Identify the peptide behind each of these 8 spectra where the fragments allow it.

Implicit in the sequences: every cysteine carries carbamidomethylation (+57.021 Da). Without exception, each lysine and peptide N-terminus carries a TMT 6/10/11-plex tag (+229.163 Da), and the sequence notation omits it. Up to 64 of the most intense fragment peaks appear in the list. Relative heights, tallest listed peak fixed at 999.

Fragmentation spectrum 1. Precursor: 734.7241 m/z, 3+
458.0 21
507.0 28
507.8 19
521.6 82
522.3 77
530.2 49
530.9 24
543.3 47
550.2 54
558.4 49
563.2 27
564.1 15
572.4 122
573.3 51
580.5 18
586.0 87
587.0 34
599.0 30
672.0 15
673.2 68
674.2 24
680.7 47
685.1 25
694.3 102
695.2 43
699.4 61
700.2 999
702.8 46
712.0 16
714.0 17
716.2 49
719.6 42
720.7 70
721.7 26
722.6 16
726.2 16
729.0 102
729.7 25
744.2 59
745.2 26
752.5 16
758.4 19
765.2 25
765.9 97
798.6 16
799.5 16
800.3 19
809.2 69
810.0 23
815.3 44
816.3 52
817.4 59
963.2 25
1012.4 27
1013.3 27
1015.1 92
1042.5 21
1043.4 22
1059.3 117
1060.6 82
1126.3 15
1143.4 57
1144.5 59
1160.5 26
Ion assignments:
ion	m/z
y6	586.0
y7 +S	673.2
y8 +A	744.2
y9 +A	815.3
y11 +PF	1059.3
y11 2+	530.2
y12 +T	1160.5
b5	816.3
b7 +PE	1042.5
b8 2+ +T	572.4
b10 2+ +PF	694.3
b12 2+ +AA	765.2
y6 M+1	587.0
y7 M+1	674.2
y8 M+1	745.2
Match: RPVSFPETPFAASPAGADR
Confidence: good, 90%
Modified residues: only the fixed ones | Precursor mass error: +3.3 ppm | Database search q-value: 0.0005 | Protein match: Signal-induced proliferation-associated 1-like protein 3 (Sipa1l3, G3X9J0) | Measured neutral mass: 2201.150 Da

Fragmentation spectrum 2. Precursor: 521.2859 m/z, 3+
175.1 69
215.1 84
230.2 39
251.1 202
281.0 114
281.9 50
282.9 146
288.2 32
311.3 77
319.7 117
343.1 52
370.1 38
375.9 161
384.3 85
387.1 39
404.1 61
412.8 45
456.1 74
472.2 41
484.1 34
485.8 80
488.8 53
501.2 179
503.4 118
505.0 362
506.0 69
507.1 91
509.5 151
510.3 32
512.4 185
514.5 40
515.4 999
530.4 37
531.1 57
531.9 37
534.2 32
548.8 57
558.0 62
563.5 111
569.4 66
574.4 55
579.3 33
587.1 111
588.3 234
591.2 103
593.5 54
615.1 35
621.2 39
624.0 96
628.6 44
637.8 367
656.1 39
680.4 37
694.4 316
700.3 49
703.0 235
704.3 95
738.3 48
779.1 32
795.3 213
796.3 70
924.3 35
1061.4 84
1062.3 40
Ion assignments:
ion	m/z
y1 +R	175.1
y2 +L	288.2
y3 +V	387.1
y4 +F	534.2
y5 +G	591.2
y6 +F	738.3
y7 +G	795.3
y8 +E	924.3
y9 +H	1061.4
y9 2+	531.1
b2 +RD	501.2
b2 2+	251.1
b3 2+ +H	319.7
b4 2+ +E	384.3
b5 2+ +G	412.8
b8 2+ +FGF	588.3
b9 2+ +V	637.8
b10 2+ +L	694.4
precursor-H2O 3+	515.4
y7 M+1	796.3
y9 M+1	1062.3
Match: RDHEGFGFVLR
Confidence: firm, 99%
Modified residues: only the fixed ones | Precursor mass error: -0.3 ppm | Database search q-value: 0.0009 | Measured neutral mass: 1560.836 Da

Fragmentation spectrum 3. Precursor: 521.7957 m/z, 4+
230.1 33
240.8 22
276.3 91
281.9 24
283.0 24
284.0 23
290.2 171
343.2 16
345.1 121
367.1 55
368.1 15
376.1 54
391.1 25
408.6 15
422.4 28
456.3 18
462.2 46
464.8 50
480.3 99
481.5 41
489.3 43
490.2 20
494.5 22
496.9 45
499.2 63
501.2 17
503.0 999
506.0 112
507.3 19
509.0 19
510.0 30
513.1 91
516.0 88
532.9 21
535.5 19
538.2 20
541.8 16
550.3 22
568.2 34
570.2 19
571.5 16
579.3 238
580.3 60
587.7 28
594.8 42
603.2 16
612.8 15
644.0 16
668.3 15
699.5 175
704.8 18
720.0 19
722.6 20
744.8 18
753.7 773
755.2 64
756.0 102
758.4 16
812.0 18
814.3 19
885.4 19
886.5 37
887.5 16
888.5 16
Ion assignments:
ion	m/z
y3 +SER	391.1
y15 2+	753.7
y15 3+	503.0
b1 +H	367.1
b2 +I	480.3
b3 +V	579.3
b3 2+	290.2
b1 M+1	368.1
b2 M+1	481.5
b3 M+1	580.3
Match: HIVPAQVHVNGGALASER
Confidence: good, 85%
Modified residues: only the fixed ones | Precursor mass error: +2.3 ppm | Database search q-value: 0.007 | Protein match: Tensin-1 (Tns1, E9Q0S6) | Measured neutral mass: 2083.154 Da

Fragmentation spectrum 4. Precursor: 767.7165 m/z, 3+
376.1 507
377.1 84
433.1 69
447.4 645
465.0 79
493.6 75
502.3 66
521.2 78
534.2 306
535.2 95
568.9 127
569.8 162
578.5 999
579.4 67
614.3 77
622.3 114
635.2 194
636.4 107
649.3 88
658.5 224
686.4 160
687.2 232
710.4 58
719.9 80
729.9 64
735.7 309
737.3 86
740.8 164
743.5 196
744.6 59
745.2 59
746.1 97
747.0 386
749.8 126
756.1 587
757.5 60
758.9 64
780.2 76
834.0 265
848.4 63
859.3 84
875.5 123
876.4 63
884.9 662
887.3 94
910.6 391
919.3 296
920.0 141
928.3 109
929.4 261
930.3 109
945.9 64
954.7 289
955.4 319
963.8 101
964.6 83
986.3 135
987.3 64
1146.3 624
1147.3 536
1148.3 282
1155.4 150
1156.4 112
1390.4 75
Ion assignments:
ion	m/z
y1 +K	376.1
y2 +A	447.4
y3 +S	534.2
y4 +T	635.2
y8	1155.4
y8 2+	578.5
y9 2+ +C	658.5
y11 2+ +WG	780.2
b4	614.3
b5 +E	743.5
b6 +W	929.4
b7 +G	986.3
b8 +C	1146.3
b9 2+ +P	622.3
b10 +F	1390.4
b12 2+ +M[+15.9949]E	834.0
b14 2+ +TS	928.3
b15 2+ +A	963.8
y9-H2O 2+	649.3
b13-H2O 2+	875.5
y1 M+1	377.1
y3 M+1	535.2
b5 M+1	744.6
b6 M+1	930.3
b7 M+1	987.3
b8 M+1	1147.3
y8 M+1	1156.4
Match: ALAEEWGCPFM[+15.9949]ETSAK
Confidence: firm, 99%
Modified residues: oxidation on M11 | Precursor mass error: +2.3 ppm | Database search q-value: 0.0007 | Measured neutral mass: 2300.128 Da

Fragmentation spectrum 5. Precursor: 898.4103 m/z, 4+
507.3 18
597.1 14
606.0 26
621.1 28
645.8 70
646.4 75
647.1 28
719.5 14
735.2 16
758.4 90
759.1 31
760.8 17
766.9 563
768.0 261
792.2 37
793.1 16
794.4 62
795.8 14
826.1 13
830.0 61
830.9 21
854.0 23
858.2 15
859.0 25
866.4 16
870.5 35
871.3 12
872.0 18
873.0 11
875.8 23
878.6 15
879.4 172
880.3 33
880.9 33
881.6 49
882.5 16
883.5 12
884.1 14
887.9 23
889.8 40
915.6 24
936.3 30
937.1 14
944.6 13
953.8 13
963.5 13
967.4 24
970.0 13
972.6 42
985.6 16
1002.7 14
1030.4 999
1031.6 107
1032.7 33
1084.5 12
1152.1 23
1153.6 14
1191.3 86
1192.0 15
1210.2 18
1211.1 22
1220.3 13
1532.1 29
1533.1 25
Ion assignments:
ion	m/z
y6	621.1
y9 +GGG	792.2
y10 +S	879.4
y11 +G	936.3
y17 2+	766.9
b10 2+	645.8
b13 2+ +PEA	794.4
b14 2+ +A	830.0
b17 2+ +GGG	915.6
b19 2+ +GG	972.6
b23 2+	1191.3
b20 2+ or b8-H2O	1030.4
y9 M+1	793.1
y10 M+1	880.3
Match: TVVPGDHLLEPEAAGGGGGDPPQGGCGSGGGGGGCDR
Confidence: good, 90%
Modified residues: only the fixed ones | Precursor mass error: +0.2 ppm | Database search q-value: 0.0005 | Protein match: Potassium voltage-gated channel subfamily A member 3 (Kcna3, P16390) | Measured neutral mass: 3589.612 Da

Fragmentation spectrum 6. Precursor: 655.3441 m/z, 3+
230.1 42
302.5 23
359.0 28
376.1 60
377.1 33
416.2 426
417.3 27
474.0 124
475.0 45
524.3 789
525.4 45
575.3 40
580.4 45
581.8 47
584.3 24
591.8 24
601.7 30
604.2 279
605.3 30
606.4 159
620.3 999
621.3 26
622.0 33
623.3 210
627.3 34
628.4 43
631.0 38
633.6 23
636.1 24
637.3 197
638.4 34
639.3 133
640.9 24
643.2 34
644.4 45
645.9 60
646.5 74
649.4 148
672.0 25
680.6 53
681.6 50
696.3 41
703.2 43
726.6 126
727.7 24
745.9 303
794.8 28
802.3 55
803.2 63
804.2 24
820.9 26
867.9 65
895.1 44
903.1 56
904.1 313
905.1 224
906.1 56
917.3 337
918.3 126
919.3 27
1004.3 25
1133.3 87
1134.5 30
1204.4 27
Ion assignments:
ion	m/z
y1 +K	376.1
y3 +PM	604.2
y3 2+	302.5
y5 2+ +AR	416.2
y7 2+ +SE	524.3
y8 2+ +D	581.8
y11 2+ +TQV	745.9
y12 2+ +D	803.2
b1 +E	359.0
b2 +D	474.0
b3 +T	575.3
b4 +Q	703.2
b5 +V	802.3
b6 +D	917.3
b7 +S	1004.3
b8 +E	1133.3
b9 +A	1204.4
precursor-H2O 3+	649.4
b2 M+1	475.0
y3 M+1	605.3
b6 M+1	918.3
b8 M+1	1134.5
Match: EDTQVDSEARPMK
Confidence: firm, 99%
Modified residues: only the fixed ones | Precursor mass error: +0.9 ppm | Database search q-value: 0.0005 | Measured neutral mass: 1963.010 Da

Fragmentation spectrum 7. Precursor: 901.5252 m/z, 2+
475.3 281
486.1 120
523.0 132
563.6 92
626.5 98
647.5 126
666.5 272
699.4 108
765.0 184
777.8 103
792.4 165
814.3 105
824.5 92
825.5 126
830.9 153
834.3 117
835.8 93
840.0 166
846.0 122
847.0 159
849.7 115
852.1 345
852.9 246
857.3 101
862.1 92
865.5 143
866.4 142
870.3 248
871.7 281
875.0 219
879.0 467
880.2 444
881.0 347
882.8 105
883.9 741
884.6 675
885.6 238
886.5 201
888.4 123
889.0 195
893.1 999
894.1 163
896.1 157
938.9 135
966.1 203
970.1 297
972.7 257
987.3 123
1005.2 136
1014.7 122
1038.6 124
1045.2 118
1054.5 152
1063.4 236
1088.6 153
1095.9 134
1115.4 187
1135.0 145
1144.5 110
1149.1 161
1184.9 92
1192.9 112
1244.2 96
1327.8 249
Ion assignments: none made
Match: unknown
Measured neutral mass: 1801.036 Da

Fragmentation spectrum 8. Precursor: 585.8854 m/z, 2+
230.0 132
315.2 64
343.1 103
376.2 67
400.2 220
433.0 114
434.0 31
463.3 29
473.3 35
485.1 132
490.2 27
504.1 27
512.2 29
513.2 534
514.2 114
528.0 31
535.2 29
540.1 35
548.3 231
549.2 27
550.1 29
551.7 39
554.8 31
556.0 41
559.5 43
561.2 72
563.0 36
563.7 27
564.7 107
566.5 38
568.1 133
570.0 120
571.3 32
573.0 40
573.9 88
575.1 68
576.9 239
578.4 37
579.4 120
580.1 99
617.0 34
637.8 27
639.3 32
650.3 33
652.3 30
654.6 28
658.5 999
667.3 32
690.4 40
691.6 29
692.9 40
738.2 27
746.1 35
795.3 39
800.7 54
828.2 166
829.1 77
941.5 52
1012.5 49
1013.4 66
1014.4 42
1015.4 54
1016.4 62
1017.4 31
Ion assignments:
ion	m/z
y1 +K	376.2
y2 +G	433.0
y3 +A	504.1
y4 +G	561.2
y5 +P	658.5
y7 +GL	828.2
b1 +I	343.1
b2 +G	400.2
b3 +L	513.2
b5 +PG	667.3
b6 +A	738.2
b7 +G	795.3
a1	315.2
a3	485.1
precursor-H2O 2+	576.9
y2 M+1	434.0
b3 M+1	514.2
y7 M+1	829.1
Match: IGLPGAGK
Confidence: fair, 80%
Lower-ranked matches: LGLPGAGK [speculative, 10%]
These differ only by I and L, which have the same mass.
Measured neutral mass: 1169.756 Da

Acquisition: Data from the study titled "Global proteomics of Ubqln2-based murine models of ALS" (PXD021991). The study's record names Homo sapiens and Mus musculus. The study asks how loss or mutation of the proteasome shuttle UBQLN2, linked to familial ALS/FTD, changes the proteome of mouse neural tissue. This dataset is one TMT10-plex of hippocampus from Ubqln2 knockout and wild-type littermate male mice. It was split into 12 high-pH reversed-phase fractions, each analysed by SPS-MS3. enzyme=trypsin. The method of fragmentation was CID. Expect fragment mass errors of up to 0.5 m/z.